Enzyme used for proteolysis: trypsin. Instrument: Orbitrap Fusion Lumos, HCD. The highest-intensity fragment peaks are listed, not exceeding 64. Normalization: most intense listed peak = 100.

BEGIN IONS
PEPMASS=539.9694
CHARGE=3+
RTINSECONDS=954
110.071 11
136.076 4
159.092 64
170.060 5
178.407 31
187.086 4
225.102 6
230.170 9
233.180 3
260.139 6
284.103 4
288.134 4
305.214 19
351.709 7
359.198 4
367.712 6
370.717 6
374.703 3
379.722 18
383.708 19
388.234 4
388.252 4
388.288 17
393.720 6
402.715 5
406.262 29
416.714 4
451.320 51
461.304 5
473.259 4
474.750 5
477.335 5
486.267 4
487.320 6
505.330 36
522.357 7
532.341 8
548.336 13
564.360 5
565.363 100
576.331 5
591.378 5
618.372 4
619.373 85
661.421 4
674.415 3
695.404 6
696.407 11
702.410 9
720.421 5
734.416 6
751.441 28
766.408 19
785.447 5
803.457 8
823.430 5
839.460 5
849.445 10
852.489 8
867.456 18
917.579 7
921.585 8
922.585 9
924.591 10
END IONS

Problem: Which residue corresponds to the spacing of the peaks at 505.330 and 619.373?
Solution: The spacing of 114.043 matches asparagine (N), whose residue mass is 114.043.

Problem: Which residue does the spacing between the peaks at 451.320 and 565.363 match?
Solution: It works out to 114.043, which fits asparagine (N) (residue mass 114.043).

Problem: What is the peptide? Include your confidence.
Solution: (+304.21)-TVNM(+15.99)TWNK(+304.21)
ID confidence: 99%

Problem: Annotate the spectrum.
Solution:
m/z 565.36: y2
m/z 619.37: b3
m/z 159.09: imm. W
m/z 451.32: y1
m/z 505.33: b2
m/z 406.26: b1
m/z 751.44: y3
m/z 305.21: intact tag
m/z 766.41: b4
m/z 867.46: b5
m/z 548.34: y2-NH3
m/z 849.45: b5-H2O
m/z 702.41: b4-CH4SO
m/z 803.46: b5-CH4SO
m/z 852.49: y4
m/z 260.14: internal TW-CO
m/z 487.32: b2-H2O
m/z 367.71: y3-NH3^2
m/z 734.42: y3-NH3
m/z 591.38: a3
m/z 839.46: a5
m/z 477.34: a2
m/z 288.13: internal TW

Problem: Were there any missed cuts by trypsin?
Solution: No, none.

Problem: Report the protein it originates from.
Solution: Utrophin (UTRN, P46939), residues 2166 to 2173.

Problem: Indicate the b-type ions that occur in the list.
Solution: b1, b2, b3, b4 and b5.